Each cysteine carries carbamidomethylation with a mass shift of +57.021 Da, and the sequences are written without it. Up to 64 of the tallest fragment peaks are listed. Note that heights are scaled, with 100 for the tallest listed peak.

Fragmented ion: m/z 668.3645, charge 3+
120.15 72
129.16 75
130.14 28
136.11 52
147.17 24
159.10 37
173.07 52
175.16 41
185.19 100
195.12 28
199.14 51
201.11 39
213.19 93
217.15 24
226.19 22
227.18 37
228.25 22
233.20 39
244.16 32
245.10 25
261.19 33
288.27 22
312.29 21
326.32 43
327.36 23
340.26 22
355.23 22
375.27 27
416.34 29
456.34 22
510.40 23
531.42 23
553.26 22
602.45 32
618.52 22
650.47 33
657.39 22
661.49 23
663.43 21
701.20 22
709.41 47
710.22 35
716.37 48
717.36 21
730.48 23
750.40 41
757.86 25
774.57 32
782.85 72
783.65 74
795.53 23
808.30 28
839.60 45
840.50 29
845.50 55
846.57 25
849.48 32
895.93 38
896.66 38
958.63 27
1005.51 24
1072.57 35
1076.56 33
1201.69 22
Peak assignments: y1 175.16; y2 288.27; y3 416.34; y4 531.42; y5 602.45; y6 716.37; y7 845.50; y8 958.63; y9 1072.57; y10 1201.69; y12^2 709.41; y13^2 782.85; y14^2 839.60; y15^2 895.93; b2 213.19; b3 326.32; b2-H2O 195.12; a2 185.19; imm(F) 120.15; y6 isotope 717.36; y7 isotope 846.57
Likeliest peptide: VLLLFSEENLENADKLR (0.99)
Mods: none | Calculated mass: 2002.0735 Da | Precursor mass error: -0.9 ppm | Backbone bonds with an ion: 14 of 16 | Protein: Uncharacterized protein (A0A913YBH2) | Location: 10-26 | Order taken from the database: V1-L2, S6-E7

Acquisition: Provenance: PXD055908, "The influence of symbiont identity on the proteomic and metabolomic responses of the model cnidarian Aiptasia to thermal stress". Organism(s): Exaiptasia diaphana. Enzyme: trypsin. MS instrument: Orbitrap Fusion Lumos | fragmentation: HCD. Fragment m/z values are accurate only to about 0.5.